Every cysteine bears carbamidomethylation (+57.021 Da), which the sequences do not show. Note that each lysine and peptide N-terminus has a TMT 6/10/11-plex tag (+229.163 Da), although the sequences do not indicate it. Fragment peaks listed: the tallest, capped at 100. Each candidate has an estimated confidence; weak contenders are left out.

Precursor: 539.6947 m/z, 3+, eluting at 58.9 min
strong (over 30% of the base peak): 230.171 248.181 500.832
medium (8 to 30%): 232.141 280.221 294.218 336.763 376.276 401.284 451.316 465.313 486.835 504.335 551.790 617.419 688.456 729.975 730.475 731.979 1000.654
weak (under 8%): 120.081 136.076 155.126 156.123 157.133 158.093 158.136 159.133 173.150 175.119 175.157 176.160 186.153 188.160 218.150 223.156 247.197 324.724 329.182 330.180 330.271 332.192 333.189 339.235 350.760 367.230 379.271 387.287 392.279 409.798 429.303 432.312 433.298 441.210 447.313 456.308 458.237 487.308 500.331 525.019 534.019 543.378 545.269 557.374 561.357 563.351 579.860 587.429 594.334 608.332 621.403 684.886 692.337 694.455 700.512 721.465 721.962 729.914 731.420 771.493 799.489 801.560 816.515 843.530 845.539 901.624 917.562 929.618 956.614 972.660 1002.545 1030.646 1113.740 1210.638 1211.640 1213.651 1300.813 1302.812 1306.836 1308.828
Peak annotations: cleaved tag at 230.171 | b_1^2+ at 294.218 | b_2^2+ at 350.760 | y_1 at 376.276 | b_3-H2O^2+ at 392.279 | b_3^2+ at 401.284 | b_4-H2O^2+ at 456.308 | b_4^2+ at 465.313 | y_2-NH3 at 487.308 | b_5^2+ at 500.832 | y_2 at 504.335 | p-NH3^3+ at 534.019 | b_6^2+ at 557.374 | b_1 at 587.429 | y_3 at 617.419 | b_7^2+ at 621.403 | y_4 at 688.456 | b_2 at 700.512 | y_5-NH3 at 799.489 | b_3 at 801.560 | y_5 at 816.515 | a_4 at 901.624 | y_6 at 917.562 | b_4 at 929.618 | a_5 at 972.660 | b_5 at 1000.654 | y_7 at 1030.646 | b_6 at 1113.740
Peptide call: KLTQAIQK - 99%
Mods: only the fixed ones
Formula: C65[13C]12H136N15[15N]3O18
Monoisotopic mass: 1616.0594 Da
Mass error: +1.8 ppm
Share of listed intensity explained: 42%
Cleavages seen: 7 of 7
Observed mass: 1616.062 Da
Order not shown by the fragments: none

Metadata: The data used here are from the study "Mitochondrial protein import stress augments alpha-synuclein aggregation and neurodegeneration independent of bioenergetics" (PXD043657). The sample analysed here came from Mus musculus. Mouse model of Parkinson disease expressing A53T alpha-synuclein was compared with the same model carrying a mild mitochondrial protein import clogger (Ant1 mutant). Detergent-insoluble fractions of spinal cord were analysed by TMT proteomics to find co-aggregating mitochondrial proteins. Proteolysis was carried out with trypsin. MS instrument: Orbitrap Fusion Lumos.